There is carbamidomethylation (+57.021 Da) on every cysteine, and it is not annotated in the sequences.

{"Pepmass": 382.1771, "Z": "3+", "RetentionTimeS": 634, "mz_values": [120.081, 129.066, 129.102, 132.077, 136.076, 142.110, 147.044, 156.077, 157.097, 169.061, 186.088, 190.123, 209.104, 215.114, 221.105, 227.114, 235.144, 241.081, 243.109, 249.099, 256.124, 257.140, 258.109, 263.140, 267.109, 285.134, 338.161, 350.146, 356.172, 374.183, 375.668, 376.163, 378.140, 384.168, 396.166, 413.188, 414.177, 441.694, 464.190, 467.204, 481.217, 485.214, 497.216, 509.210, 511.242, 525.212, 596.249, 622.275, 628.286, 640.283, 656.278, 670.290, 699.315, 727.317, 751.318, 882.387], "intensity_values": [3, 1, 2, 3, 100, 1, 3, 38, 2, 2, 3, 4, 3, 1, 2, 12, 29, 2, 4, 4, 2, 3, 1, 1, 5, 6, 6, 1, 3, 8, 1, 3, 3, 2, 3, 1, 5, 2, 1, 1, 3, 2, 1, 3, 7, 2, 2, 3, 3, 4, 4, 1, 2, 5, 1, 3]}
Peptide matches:
#1 YVGGQEHFAH (confidence 0.99)
Theoretical neutral mass: 1143.5098 Da
Share of listed intensity explained: 81%
Source protein: Alpha-1-acid glycoprotein 1 (ORM1, P02763)
Position in protein: 109-118
Species: Homo sapiens
Measured neutral mass: 1143.509 Da
Order taken from the database: Y1-V2, G4-Q5
Annotated peaks: 136.076 imm Y, 156.077 y1, 235.144 a2, 227.114 y2, 374.183 y3, 511.242 y4, 285.134 internal HF, 414.177 internal EHF, 267.109 internal EH, 640.283 y5, 243.109 internal GGQ, 249.099 internal EH-H2O, 186.088 internal GQ, 396.166 internal EHF-H2O, 356.172 y3-H2O, 257.140 internal HF-CO, 622.275 y5-H2O, 882.387 y8, 209.104 y2-H2O, 120.081 imm F, 376.163 y6-NH3^2, 441.694 y8^2, 129.102 internal VG-CO, 485.214 internal EHFA, 157.097 internal VG, 256.124 y4^2, 263.140 b2, 751.318 y6-NH3, 375.668 y6-H2O^2, 258.109 internal QE, 413.188 y7^2

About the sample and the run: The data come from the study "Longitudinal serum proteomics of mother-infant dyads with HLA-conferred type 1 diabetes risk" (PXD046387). Origin (species): Homo sapiens. The proteins were cleaved with trypsin. Spectra from Q Exactive HF, fragmentation method HCD.